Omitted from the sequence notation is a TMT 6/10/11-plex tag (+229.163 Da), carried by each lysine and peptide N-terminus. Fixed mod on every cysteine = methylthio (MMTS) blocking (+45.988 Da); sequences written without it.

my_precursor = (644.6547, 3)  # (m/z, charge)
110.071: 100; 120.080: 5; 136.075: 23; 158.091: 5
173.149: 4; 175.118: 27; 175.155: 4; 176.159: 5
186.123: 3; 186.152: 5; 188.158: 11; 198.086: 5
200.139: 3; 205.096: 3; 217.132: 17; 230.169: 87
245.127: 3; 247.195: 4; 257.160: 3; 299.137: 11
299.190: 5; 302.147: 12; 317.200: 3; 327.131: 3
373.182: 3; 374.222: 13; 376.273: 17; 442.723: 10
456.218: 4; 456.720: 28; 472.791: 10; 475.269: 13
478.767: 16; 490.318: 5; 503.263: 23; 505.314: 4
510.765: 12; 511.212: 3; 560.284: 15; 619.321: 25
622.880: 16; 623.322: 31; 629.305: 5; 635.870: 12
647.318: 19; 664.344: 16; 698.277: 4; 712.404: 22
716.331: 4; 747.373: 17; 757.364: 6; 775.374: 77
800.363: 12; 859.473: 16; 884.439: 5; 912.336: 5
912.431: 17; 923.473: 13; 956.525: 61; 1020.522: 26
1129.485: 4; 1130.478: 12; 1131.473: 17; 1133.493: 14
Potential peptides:
#1 SGEGSQHPFGAM(ox)NIVR (high)
Modified residues: oxidation on M12; Elemental formula: C79[13C]4H131N24[15N]O26S; Calculated monoisotopic mass: 1930.9522 Da; Mass error: -5.2 ppm; Cleavages seen: 10 of 15; Precursor neutral mass: 1930.942 Da; Residues the ladder does not order: F9-M12, N13-V15
Interpreted peaks: immonium H (110.071), immonium F (120.080), y1-NH3 (158.091), y1 (175.118), int(FG) (205.096), int(PF-CO) (217.132), tag ion (230.169), int(PF) (245.127), y2-NH3 (257.160), int(PFG) (302.147), b1 (317.200), int(PFGA) (373.182), b2 (374.222), b7++ (456.720), a3 (475.269), y9-CH4SO++ (478.767), b3 (503.263), y9++ (510.765), b4 (560.284), a5 (619.321), p-CH4SO+++ (623.322), b5-H2O (629.305), b5 (647.318), y7-CH4SO (712.404), b12++ (716.331), b6-H2O (757.364), b6 (775.374), y8-CH4SO (859.473), a7 (884.439), b7 (912.431), y8 (923.473), y9-CH4SO (956.525), y9 (1020.522)

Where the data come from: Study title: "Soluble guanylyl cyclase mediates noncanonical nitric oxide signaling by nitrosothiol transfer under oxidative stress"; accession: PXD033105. Organisms in this study: Mus musculus and Rattus norvegicus. Digestion: trypsin. The data come from Q Exactive HF.